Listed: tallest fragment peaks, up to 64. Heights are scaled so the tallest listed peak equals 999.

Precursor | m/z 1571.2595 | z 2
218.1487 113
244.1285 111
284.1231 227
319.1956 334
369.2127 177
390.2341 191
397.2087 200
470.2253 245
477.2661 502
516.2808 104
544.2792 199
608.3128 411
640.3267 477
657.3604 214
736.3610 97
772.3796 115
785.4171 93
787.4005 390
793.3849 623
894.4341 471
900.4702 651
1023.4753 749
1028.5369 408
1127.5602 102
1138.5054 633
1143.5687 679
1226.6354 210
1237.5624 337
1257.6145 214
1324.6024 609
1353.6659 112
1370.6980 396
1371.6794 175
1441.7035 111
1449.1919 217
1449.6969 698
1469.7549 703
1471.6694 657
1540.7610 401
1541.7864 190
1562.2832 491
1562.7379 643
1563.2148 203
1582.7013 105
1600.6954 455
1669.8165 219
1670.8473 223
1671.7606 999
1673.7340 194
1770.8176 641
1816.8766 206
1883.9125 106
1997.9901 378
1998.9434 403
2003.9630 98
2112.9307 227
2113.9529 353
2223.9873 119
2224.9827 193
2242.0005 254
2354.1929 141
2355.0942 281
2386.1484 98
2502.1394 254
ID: KDPEGLFLQDNIVAEFSVDETGQMSATAK selected as M+1, favoured, 70%; KDPEGLFLQDN[+0.9840]IVAEFSVDETGQMSATAK, outside chance, 5%; something else, outside chance, 25%
The extra dalton could be deamidation or an isotope peak.
Neutral mass: 3140.504 Da (M+1 peak)
Ion assignments, taking the likeliest candidate: 218.1487 y2, 244.1285 b2, 284.1231 internal PEG, 319.1956 y3, 390.2341 y4, 397.2087 internal PEGL, 470.2253 b4, 477.2661 y5, 544.2792 internal PEGLF, 608.3128 y6, 640.3267 b6, 657.3604 internal PEGLFL, 736.3610 y7, 787.4005 b7, 793.3849 y8, 894.4341 y9, 900.4702 b8, 1023.4753 y10, 1028.5369 b9, 1138.5054 y11, 1143.5687 b10, 1237.5624 y12, 1257.6145 b11, 1324.6024 y13, 1353.6659 b12-NH3, 1370.6980 b12, 1449.1919 y27++, 1449.6969 y27++ 13C, 1469.7549 b13, 1471.6694 y14, 1582.7013 y15-H2O, 1600.6954 y15, 1669.8165 b15, 1671.7606 y16, 1770.8176 y17, 1816.8766 b16, 1883.9125 y18, 2223.9873 y21-NH3, 2224.9827 y21-NH3 13C

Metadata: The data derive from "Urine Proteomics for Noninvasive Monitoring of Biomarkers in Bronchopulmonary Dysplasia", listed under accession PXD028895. Material from Homo sapiens was analysed. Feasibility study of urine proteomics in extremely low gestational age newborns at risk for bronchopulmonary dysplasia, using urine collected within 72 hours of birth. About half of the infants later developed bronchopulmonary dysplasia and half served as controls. The sample: material: urine; time: within 72 hours of birth; extract: MStern Blotting tryptic digest. enzyme=trypsin. Which instrument and fragmentation? Q Exactive and HCD.